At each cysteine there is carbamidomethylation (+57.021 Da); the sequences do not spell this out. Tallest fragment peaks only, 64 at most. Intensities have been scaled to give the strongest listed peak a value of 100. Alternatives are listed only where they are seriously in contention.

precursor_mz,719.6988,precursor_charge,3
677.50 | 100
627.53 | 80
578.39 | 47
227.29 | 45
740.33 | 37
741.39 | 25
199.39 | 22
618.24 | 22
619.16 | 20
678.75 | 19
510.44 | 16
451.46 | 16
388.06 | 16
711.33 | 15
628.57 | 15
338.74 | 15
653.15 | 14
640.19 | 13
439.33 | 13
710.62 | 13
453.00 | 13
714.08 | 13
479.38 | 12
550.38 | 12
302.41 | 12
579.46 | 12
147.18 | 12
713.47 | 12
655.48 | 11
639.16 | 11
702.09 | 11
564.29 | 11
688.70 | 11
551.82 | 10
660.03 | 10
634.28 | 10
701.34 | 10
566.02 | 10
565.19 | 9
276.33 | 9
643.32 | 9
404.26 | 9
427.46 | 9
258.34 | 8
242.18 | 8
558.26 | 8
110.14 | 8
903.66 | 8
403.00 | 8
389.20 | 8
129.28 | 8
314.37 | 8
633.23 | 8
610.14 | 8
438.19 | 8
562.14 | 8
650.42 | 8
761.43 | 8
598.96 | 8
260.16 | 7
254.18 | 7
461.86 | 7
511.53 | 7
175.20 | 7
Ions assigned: {"b5": 677.50, "y11++ or b11++": 627.53, "b8++ or y8++": 453.00, "y1": 147.18, "b4": 564.29, "b2": 276.33, "b3": 404.26, "b10++": 562.14, "y3++": 175.20}
Match: FKKCIAVGM(ox)AMDLVLDDSK
Match confidence: toss-up
Not ruled out: FKKCIAVGMAM(ox)DLVLDDSK, long shot
These differ only in where the modification sits.

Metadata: The study's record names Homo sapiens and Mus musculus. Conditions of this sample: genotype: Abca4-/-Rdh8-/- double knockout; material: retina. Protein digestion was performed with trypsin. Instrument: Orbitrap Fusion Lumos, HCD. The fragment scans are low resolution (about ±0.5 m/z).